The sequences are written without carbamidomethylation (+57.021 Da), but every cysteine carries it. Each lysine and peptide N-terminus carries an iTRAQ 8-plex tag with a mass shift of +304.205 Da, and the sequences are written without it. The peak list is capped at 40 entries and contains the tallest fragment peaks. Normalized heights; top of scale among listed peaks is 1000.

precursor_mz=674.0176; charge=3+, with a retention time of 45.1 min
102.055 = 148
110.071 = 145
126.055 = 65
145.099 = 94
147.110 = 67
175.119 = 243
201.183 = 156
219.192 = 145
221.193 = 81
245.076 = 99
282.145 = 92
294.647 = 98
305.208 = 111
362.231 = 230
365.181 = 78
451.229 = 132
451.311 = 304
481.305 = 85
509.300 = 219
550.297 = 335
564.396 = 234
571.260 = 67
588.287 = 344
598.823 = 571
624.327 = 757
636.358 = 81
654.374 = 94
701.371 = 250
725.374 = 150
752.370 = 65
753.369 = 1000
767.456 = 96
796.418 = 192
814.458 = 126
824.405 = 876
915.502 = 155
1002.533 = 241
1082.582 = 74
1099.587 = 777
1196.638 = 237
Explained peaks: 175.119 is y1, 451.229 is y3, 588.287 is y4, 294.647 is y4²⁺, 701.371 is y5, 814.458 is y6, 915.502 is y7, 1002.533 is y8, 1099.587 is y9, 550.297 is y9²⁺, 1196.638 is y10, 598.823 is y10²⁺, 362.231 is b1, 509.300 is b2, 624.327 is b3, 753.369 is b4, 824.405 is b5, 571.260 is y4-NH3, 481.305 is a2, 725.374 is a4, 245.076 is int. DE, 282.145 is int. PPS, 102.055 is imm E, 110.071 is imm H
Suggested sequence: GFDEAPPSTLLHFER, probability 99%
Molecular formula: C85[13C]7H138N23[15N]O27; Monoisotopic mass: 2019.0368 Da; Mass error: -2.9 ppm; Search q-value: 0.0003; Measured neutral mass: 2019.031 Da; Residues the ladder does not order: F13-E14

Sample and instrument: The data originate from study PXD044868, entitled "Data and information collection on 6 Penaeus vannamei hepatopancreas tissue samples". The biological source of the sample is Penaeus vannamei. Sample conditions: material: hepatopancreas; treatment: white spot syndrome virus infection; time: 12 h post infection. Digest: trypsin. The data come from Q Exactive HF.